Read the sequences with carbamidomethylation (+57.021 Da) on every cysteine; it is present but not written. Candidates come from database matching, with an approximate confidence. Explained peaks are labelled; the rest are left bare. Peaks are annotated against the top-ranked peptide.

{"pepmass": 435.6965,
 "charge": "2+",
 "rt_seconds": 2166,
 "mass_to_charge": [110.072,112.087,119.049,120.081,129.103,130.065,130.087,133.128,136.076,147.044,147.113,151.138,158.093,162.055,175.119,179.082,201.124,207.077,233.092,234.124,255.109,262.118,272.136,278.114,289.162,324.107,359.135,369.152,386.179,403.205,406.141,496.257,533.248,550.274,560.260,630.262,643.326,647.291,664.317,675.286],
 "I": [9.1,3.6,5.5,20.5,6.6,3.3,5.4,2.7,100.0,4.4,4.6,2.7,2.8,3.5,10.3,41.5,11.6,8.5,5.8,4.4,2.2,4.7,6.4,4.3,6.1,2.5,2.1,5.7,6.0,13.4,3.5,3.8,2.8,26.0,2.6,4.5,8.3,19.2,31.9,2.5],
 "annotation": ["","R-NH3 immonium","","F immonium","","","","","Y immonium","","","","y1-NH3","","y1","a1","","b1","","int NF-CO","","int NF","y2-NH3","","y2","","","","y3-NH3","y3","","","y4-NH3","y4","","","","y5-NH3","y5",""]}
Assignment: [Carbamyl]-YNFNNR, probability 0.99
Calculated mass: 869.3780 Da | Share of listed intensity explained: 74% | Protein: Xaa-Pro aminopeptidase 1 (XPNPEP1, Q9NQW7) | Organism: Homo sapiens | Neutral mass: 869.378 Da

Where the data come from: The specimen is from Homo sapiens. Sample conditions: material: T lymphocyte nuclei; extract: TiO2 phosphopeptide enrichment; silac mix: resting vs IL-2 stimulated 5 min. The digest was prepared with trypsin. Precursors were fragmented using HCD.